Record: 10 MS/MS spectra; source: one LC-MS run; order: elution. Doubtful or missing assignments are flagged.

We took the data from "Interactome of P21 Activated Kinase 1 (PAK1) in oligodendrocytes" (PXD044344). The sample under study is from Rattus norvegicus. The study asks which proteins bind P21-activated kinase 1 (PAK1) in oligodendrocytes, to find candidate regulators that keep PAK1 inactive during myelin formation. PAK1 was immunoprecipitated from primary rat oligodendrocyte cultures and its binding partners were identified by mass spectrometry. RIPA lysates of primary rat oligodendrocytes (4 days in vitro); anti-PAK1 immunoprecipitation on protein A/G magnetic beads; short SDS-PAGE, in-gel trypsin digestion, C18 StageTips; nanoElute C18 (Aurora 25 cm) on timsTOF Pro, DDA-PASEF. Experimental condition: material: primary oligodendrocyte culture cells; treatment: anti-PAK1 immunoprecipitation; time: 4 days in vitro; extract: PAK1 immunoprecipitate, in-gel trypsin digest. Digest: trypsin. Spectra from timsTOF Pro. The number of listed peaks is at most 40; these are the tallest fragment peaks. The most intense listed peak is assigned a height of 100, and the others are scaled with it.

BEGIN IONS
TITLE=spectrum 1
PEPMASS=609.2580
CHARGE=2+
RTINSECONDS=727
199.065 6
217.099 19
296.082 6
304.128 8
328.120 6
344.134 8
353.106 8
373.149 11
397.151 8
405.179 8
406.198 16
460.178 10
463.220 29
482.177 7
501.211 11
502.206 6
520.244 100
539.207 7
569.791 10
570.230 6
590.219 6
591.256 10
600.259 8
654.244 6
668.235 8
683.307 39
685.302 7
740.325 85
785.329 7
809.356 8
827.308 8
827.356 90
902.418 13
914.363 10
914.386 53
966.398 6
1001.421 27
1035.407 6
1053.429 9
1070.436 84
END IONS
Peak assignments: y4 at 406.20, y5 +G at 463.22, y6 +G at 520.24, y7 +Y at 683.31, y8 +G at 740.33, y9 +S at 827.36, y10 +S at 914.39, y11 +S at 1001.42, y11 2+ at 501.21, y12 +S(-h2o) at 1070.44, b2 +FS(-h2o) at 217.10, b3 +S at 304.13, y9-H2O at 809.36, y9-H2O 2+ at 405.18, y12-NH3 at 1053.43, b4-H2O at 373.15, b5-H2O at 460.18, parent-H2O 2+ at 600.26
Likeliest peptide: FS(-h2o)SSSGYGGGSSR, high
Molecular formula: C50H72N16O20
Error: -7.7 ppm
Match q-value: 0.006
Protein: Keratin, type I cytoskeletal 9 (KRT9, P35527)
Protein positions: 47-59
Stretches of unproven order: G10-R13

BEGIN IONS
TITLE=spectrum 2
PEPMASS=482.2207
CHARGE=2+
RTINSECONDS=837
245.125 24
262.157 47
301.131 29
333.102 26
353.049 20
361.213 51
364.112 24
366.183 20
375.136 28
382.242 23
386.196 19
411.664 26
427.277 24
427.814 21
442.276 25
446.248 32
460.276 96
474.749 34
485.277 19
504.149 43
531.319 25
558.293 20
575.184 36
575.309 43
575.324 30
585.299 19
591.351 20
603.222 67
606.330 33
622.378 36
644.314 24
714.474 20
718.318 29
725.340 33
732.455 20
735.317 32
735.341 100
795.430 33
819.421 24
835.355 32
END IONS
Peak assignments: -
Likeliest peptide: no confident match

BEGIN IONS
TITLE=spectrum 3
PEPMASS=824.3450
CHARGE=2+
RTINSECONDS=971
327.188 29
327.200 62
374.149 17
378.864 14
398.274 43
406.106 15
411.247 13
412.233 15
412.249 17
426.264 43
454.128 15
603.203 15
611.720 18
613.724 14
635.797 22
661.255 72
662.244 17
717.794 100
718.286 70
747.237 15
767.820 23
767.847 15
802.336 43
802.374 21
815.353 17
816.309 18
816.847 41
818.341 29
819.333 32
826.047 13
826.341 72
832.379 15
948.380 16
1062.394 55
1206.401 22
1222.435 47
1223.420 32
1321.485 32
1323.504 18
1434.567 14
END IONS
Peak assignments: y3 +VHR at 411.25, y6 +C(cam)C(cam)S at 818.34, y8 +DE at 1062.39, y9 +C(cam) at 1222.44, y9 2+ at 611.72, y10 +V at 1321.49, y10 2+ at 661.26, y11 +L at 1434.57, y11 2+ at 717.79, b3 +(cam)-GVL at 327.20, b4 +V at 426.26, y9-NH3 2+ at 603.20, a4 at 398.27, parent-H2O 2+ at 815.35
Likeliest peptide: (cam)-GVLVC(cam)DEC(cam)C(cam)SVHR, moderate

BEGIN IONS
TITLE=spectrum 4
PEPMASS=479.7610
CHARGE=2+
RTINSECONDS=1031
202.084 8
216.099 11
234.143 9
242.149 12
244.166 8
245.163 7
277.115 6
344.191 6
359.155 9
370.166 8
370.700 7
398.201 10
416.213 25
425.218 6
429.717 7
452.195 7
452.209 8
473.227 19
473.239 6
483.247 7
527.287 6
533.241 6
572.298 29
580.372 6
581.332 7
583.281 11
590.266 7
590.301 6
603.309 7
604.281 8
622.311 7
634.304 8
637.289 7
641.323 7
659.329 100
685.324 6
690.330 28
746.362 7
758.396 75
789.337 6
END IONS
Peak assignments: y2 +PK at 244.17, y3 +D(cam) at 416.21, y4 +G at 473.24, y5 +V at 572.30, y6 +S at 659.33, y7 +V at 758.40, y3-H2O at 398.20, y6-H2O at 641.32, y7-H2O 2+ at 370.70
Likeliest peptide: SIVSVGD(cam)PK, high
Molecular formula: C41H71N11O15
Error: -5.9 ppm
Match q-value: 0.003
Stretches of unproven order: S1-I2, P8-K9

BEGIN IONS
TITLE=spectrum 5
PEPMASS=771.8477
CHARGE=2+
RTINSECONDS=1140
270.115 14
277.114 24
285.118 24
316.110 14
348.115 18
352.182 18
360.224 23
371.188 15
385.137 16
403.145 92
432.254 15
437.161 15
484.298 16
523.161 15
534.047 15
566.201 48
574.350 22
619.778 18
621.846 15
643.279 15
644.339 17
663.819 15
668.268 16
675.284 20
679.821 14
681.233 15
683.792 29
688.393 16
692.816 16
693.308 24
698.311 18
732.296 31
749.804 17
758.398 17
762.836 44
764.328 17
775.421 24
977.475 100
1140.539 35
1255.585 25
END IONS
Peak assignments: y3 +NVK at 360.22, y5 +TL at 574.35, y6 +N at 688.39, y7 +S at 775.42, y9 +N(deam)S at 977.48, y10 +Y at 1140.54, y11 +D at 1255.59, y12 2+ +E at 692.82, b4 at 403.15, b5 +Y at 566.20, b6 +N(deam) at 681.23, y7-NH3 at 758.40, y11-NH3 2+ at 619.78, y12-H2O 2+ at 683.79, b4-H2O at 385.14, parent-H2O 2+ at 762.84, AED internal at 316.11, EDYN(deam) internal at 523.16
Likeliest peptide: SAEDYN(deam)SSNTLNVK, very high
Molecular formula: C63H99N17O28
Error: -2.4 ppm
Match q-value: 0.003
Protein: Serine/threonine-protein kinase PAK 1 (Pak1, P35465)
Protein positions: 149-162
Stretches of unproven order: S1-A2, T10-L11, N12-K14

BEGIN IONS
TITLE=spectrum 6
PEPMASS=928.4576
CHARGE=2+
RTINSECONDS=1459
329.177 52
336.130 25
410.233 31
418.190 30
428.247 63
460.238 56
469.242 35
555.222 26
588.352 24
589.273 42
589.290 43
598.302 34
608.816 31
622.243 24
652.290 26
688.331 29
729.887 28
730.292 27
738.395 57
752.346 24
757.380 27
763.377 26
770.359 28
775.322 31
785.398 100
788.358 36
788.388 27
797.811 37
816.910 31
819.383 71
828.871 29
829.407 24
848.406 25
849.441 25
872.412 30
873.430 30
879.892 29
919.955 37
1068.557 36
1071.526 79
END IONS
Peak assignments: y4 at 460.24, y5 +E at 589.29, y7 +PV at 785.40, y10 +PVS at 1068.56, b3 +LSQ at 329.18, b4 +V at 428.25, b8 at 788.39, b11 +PVS at 1071.53, b4-H2O at 410.23, b8-H2O at 770.36, parent-NH3 2+ at 919.96
Likeliest peptide: LSQVN(deam)GSTPVSPVEPESK, moderate

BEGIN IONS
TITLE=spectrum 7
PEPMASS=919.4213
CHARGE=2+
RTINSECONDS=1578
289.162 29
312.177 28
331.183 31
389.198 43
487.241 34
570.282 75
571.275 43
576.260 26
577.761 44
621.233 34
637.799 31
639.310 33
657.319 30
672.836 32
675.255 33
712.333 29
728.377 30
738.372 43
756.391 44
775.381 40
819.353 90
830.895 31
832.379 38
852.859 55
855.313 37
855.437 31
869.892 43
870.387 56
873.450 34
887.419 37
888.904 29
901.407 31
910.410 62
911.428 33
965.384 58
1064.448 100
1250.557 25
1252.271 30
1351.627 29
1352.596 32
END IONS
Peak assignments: y5 at 621.23, y8 +QS(-h2o)F at 965.38, y9 +V at 1064.45, y11 +SV at 1250.56, y12 +T at 1351.63, y15 2+ +QGT at 819.35, y16 2+ +T at 869.89, b5 at 487.24, b9 at 873.45, b6-H2O at 570.28, b6-NH3 at 571.28, b7-H2O at 657.32, b8-H2O at 756.39, b9-H2O at 855.44, parent-H2O 2+ at 910.41, TTSV internal at 389.20, y16 2+ M+1 at 870.39
Likeliest peptide: VTQGTTSVVQS(-h2o)FNRGDC(cam), very low; VTQGTTSVVQSFNRGD(-h2o)C(cam), very low

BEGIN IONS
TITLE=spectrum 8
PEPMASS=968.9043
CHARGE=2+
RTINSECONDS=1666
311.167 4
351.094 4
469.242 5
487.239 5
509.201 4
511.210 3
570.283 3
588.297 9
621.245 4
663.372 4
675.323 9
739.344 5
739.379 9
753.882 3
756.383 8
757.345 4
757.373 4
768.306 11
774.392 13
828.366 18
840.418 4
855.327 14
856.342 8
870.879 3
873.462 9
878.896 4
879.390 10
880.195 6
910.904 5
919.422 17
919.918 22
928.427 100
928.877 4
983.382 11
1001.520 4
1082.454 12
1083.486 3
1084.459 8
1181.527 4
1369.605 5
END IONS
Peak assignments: y3 +GDC(cam) at 351.09, y5 +NR at 621.25, y6 +F at 768.31, y7 +S at 855.33, y8 +Q at 983.38, y9 +V at 1082.45, y10 +V at 1181.53, y12 +TS at 1369.61, y15 2+ +QGT at 828.37, b16 2+ at 879.39, b3-H3PO4 at 311.17, b5-H3PO4 at 469.24, b6-H3PO4 at 570.28, b8-H3PO4 at 756.38, b16-NH3 2+ at 870.88, parent-H3PO4 2+ at 919.42, parent-H3PO4 2+ M+1 at 919.92
Likeliest peptide: VT(ph)QGTTSVVQSFNRGDC(cam) picked at isotope +1, low; VTQGT(ph)TSVVQSFNRGDC(cam) picked at isotope +1, very low; VTQGTTS(ph)VVQSFNRGDC(cam) picked at isotope +1, very low

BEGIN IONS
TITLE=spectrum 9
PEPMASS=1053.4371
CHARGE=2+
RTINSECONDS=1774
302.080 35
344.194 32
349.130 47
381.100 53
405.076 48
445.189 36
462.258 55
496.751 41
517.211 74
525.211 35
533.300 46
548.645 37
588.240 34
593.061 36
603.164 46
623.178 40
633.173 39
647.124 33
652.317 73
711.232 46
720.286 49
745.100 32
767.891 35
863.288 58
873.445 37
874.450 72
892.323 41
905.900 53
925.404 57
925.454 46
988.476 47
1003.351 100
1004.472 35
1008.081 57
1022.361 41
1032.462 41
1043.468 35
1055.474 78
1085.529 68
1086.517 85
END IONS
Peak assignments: y5 at 533.30, y8 +PGW at 873.45, y9 +D at 988.48, y10 +P at 1085.53, b5 at 588.24, b7 +DC(cam) at 863.29, b9-H2O at 1003.35
Likeliest peptide: (cam)-AEVC(cam)ADC(cam)SAPDPGWASISR, low

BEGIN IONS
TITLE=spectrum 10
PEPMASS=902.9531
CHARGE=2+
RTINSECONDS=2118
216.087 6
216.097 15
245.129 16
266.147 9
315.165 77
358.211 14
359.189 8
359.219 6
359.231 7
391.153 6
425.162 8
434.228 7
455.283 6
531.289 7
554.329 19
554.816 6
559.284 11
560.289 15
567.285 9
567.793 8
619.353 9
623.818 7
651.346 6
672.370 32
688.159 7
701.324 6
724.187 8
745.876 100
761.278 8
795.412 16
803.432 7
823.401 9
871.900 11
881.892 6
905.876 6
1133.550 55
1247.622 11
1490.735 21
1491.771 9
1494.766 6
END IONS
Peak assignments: y4 at 434.23, y7 +PEY at 823.40, y10 +PVN at 1133.55, y10 2+ at 567.29, y11 2+ +L at 623.82, y13 +PF at 1490.74, y13 2+ at 745.88, y14 2+ +V at 795.41, b2 +(cam)-SA at 216.10, b3 +V at 315.17, b5 +PF at 559.28, b6 +L at 672.37, a5 at 531.29, PF internal at 245.13, PFL internal at 358.21, PFLPV internal at 554.33
Likeliest peptide: (cam)-SAVPFLPVNPEYSATR, very low